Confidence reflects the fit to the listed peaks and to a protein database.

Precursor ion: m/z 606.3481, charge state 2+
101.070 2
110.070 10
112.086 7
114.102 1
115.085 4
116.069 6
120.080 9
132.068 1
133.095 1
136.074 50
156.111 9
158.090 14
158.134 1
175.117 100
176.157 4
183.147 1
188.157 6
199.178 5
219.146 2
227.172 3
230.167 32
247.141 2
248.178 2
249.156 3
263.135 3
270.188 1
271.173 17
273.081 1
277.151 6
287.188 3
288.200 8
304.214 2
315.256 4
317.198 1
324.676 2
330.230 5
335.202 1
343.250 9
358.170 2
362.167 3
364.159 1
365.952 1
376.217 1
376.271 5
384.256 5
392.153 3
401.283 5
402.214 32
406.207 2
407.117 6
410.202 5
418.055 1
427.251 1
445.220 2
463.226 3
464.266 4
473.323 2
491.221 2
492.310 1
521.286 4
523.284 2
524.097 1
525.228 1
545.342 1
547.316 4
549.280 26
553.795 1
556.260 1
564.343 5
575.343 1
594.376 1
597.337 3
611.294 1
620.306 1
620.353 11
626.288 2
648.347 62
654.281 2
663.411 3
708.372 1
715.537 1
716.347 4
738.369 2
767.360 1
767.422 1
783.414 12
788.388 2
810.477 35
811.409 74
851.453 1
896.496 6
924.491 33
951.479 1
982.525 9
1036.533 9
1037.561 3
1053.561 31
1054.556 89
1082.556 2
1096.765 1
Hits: {"[TMT6plex]-GDFVYLLR": "99%"}
Chemical formula: C55[13C]4H91N12[15N]O14
Theoretical neutral mass: 1210.6913 Da
Mass error: -8.0 ppm
Matched intensity: 68%
Bond coverage: 7 of 7
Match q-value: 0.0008
From protein: SH3 domain-containing RING finger protein 3 (NEMVEDRAFT_v1g163204, A7RVL2)
Position in protein: 114-121
Species: Nematostella vectensis
Stretches of unproven order: none
Annotated peaks:
Imm-R-NH3	112.086
Imm-F	120.080
Imm-Y	136.074
y1-NH3	158.090
y1	175.117
int(LL-CO)	199.178
int(FV-CO)	219.146
int(LL)	227.172
tag ion	230.167
int(FV)	247.141
int(YL-CO)	249.156
int(VY)	263.135
y2-H2O	270.188
y2-NH3	271.173
int(YL)	277.151
b1	287.188
y2	288.200
int(DFV)	362.167
int(VYL)	376.217
y3-NH3	384.256
y3	401.283
b2	402.214
int(FVY)	410.202
a3	521.286
int(FVYL)	523.284
int(DFVY)	525.228
y4-NH3	547.316
b3	549.280
y4	564.343
prec-H2O²⁺	597.337
a4	620.353
b4	648.347
y5	663.411
a5	783.414
y6	810.477
b5	811.409
a6	896.496
b6	924.491

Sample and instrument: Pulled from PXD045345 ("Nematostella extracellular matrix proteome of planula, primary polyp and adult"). The sample material stems from Nematostella vectensis. Sample conditions: material: decellularized mesoglea (extracellular matrix). Cleavage enzyme: trypsin. Measurements were performed with Q Exactive as the instrument.